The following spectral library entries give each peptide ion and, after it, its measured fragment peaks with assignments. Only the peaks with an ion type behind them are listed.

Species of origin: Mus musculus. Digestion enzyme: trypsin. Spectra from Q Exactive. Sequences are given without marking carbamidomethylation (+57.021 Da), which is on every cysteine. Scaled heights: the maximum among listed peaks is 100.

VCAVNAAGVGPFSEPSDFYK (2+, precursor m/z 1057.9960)
* 147.113 / 2 <y1>
* 186.088 / 3 <internal-NA>
* 232.075 / 8 <internal-CA>
* 257.125 / 3 <internal-NAA>
* 260.106 / 19 <b2>
* 285.156 / 9 <internal-AVN>
* 300.119 / 6 <internal-PSD>
* 310.176 / 3 <y2>
* 331.143 / 49 <b3>
* 356.193 / 9 <internal-AVNA>
* 389.183 / 2 <internal-GPFS>
* 402.217 / 2 <a4>
* 430.212 / 6 <b4>
* 445.187 / 6 <internal-CAVN>
* 447.187 / 8 <internal-PSDF>
* 457.243 / 8 <y3>
* 461.203 / 3 <internal-PFSE>
* 527.228 / 11 <b5-NH3>
* 572.270 / 3 <y4>
* 598.265 / 7 <b6-NH3>
* 610.253 / 6 <internal-PSDFY>
* 615.292 / 6 <b6>
* 669.305 / 7 <b7-NH3>
* 725.345 / 2 <b8-H2O>
* 726.324 / 9 <b8-NH3>
* 738.348 / 12 <y6-H2O>
* 743.351 / 6 <b8>
* 756.357 / 100 <y6>
* 825.399 / 2 <b9-NH3>
* 867.381 / 3 <y7-H2O>
* 885.399 / 9 <y7>
* 972.430 / 15 <y8>
* 1216.553 / 22 <y10>
* 1255.562 / 7 <y11-H2O>
* 1273.573 / 70 <y11>
* 1372.639 / 9 <y12>
* 1429.665 / 36 <y13>
* 1500.704 / 18 <y14>
* 1501.703 / 24 <y14 M+1>
* 1571.733 / 8 <y15>
* 1572.747 / 8 <y15 M+1>
* 1685.780 / 8 <y16>
* 1686.779 / 12 <y16 M+1>
Confidence: 0.99